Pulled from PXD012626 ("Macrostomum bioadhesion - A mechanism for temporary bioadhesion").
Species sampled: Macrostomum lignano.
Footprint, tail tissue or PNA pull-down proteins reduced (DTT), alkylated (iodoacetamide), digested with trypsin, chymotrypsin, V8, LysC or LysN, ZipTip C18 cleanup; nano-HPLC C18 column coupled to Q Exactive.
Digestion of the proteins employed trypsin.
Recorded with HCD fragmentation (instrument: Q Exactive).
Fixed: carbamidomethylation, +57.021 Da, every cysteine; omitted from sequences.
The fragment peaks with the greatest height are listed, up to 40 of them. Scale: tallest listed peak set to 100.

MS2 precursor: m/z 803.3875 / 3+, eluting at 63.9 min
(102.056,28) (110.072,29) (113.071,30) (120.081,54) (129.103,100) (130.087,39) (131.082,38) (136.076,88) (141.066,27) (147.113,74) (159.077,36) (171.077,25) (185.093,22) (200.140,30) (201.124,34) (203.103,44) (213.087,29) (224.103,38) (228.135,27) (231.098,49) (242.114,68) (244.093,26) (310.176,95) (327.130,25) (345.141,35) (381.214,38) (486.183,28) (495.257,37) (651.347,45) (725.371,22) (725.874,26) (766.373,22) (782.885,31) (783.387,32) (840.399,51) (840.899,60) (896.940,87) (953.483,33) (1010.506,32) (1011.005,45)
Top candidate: ASTENLLDDLERAVDDGVNAYK
Match probability: 99%
Modified residues: none
Molecular formula: C101H162N28O40
Calculated monoisotopic mass: 2407.1503 Da
Bonds covered: 13 of 21
Observed mass: 2407.141 Da
Peak annotations:
(102.056,28) [immonium E] (110.072,29) [n/a] (113.071,30) [n/a] (120.081,54) [n/a] (129.103,100) [y1-H2O] (130.087,39) [y1-NH3] (131.082,38) [a2] (136.076,88) [immonium Y] (141.066,27) [b2-H2O] (147.113,74) [y1] (159.077,36) [b2] (171.077,25) [n/a] (185.093,22) [n/a] (200.140,30) [internal NL-CO] (201.124,34) [n/a] (203.103,44) [internal TE-CO] (213.087,29) [internal TE-H2O] (224.103,38) [n/a] (228.135,27) [internal NL] (231.098,49) [internal TE] (242.114,68) [b3-H2O] (244.093,26) [internal EN] (310.176,95) [y2] (327.130,25) [internal TEN-H2O] (345.141,35) [internal TEN] (381.214,38) [y3] (486.183,28) [b5-NH3] (495.257,37) [y4] (651.347,45) [y6] (725.371,22) [y13++] (725.874,26) [y13++ M+1] (766.373,22) [y7] (782.885,31) [y14++] (783.387,32) [y14++ M+1] (840.399,51) [y15++] (840.899,60) [y15++ M+1] (896.940,87) [y16++] (953.483,33) [y17++] (1010.506,32) [y18++] (1011.005,45) [y18++ M+1]